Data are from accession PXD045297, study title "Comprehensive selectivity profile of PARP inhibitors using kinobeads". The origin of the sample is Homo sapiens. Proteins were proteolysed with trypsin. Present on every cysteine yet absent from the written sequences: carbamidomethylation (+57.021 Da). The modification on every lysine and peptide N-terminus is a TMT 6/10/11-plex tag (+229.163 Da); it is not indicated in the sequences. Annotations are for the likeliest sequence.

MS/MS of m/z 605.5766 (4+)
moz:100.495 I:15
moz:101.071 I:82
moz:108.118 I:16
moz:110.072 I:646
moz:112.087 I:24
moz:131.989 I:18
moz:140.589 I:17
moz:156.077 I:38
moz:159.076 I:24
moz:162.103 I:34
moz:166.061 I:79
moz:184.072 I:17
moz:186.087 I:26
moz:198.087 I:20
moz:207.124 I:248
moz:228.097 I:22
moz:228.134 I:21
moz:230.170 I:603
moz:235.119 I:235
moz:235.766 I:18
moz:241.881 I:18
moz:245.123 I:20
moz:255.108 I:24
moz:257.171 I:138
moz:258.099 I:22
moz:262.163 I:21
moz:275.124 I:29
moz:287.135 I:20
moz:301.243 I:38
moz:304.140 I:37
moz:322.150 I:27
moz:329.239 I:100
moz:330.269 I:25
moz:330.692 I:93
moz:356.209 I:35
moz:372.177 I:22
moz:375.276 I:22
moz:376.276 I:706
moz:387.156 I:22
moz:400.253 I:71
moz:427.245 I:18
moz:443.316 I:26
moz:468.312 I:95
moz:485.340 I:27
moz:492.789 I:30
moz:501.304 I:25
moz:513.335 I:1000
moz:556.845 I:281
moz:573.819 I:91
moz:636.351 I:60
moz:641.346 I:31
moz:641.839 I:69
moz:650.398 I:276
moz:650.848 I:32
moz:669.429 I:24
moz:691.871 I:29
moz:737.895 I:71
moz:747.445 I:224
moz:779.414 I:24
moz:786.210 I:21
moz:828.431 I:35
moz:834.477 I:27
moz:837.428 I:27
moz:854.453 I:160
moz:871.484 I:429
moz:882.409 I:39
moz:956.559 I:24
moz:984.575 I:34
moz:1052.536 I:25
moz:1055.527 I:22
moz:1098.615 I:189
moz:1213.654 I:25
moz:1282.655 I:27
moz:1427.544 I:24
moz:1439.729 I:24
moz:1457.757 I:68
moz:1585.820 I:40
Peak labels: 101.071 -> imm. Q, 110.072 -> imm. H, 112.087 -> imm. R-NH3, 159.076 -> internal TG, 186.087 -> internal GQ, 207.124 -> internal PH-CO, 228.134 -> internal LN, 230.170 -> whole tag, 235.119 -> internal PH, 257.171 -> y2^2+, 275.124 -> internal HH, 287.135 -> internal TGQ, 301.243 -> a1, 304.140 -> internal SPH-H2O, 322.150 -> internal SPH, 329.239 -> b1, 372.177 -> internal PHH, 376.276 -> y1, 427.245 -> b6-H2O^2+, 468.312 -> b2-NH3, 485.340 -> b2, 492.789 -> b7^2+, 513.335 -> y2, 641.346 -> b10-H2O^2+, 641.839 -> b10-NH3^2+, 650.398 -> y3, 669.429 -> b4, 691.871 -> b11-H2O^2+, 747.445 -> y4, 834.477 -> y5, 854.453 -> b6-NH3, 871.484 -> b6, 984.575 -> b7, 1098.615 -> b8, 1282.655 -> b10-NH3, 1439.729 -> b12-H2O, 1457.757 -> b12, 1585.820 -> b13
Call: VRPSSDLNNSTGQSPHHK
Confidence: confident
Mods: only the fixed ones
Mass error: +0.1 ppm
Intensity explained: 79%
Bonds covered: 12 of 17
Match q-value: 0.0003
Protein: MAP/microtubule affinity-regulating kinase 3 (MARK3, P27448)
Residues: 387-404
Organism: Homo sapiens
Measured neutral mass: 2418.277 Da
Order not shown by the fragments: P3-S4, S5-D6, N9-G12